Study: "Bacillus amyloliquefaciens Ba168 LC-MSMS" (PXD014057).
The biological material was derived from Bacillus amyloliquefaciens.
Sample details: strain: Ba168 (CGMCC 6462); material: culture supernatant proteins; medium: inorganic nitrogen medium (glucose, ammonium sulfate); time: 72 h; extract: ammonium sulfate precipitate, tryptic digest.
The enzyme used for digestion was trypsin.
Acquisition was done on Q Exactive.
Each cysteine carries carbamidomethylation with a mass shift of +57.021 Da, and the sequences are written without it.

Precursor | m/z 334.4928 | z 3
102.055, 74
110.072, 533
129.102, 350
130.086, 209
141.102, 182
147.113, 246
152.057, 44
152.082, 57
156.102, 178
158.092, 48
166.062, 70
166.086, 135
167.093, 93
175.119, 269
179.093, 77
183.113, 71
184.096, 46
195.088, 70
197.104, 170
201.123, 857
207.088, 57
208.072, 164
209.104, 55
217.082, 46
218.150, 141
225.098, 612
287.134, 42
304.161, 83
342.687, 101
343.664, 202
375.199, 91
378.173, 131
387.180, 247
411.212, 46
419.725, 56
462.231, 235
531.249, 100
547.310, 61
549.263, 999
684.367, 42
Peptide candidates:
1) DISHSSAER [confident, 99%]
Modifications: none
Chemical formula: C39H64N14O17
Explained intensity: 65%
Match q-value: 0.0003
Measured neutral mass: 1000.457 Da
Order not fixed by the main ion series: D1-I2
Fragment ions: y5 549.263 | a2 201.123 | internal SH 225.098 | H immonium 110.072 | y1 175.119 | y7++ 387.180 | y4 462.231 | y6++ 343.664 | internal SH-CO 197.104 | y7-H2O++ 378.173 | y5-H2O 531.249 | y3 375.199 | y2 304.161 | E immonium 102.055 | internal SH-H2O 207.088 | y1-NH3 158.092 | y2-NH3 287.134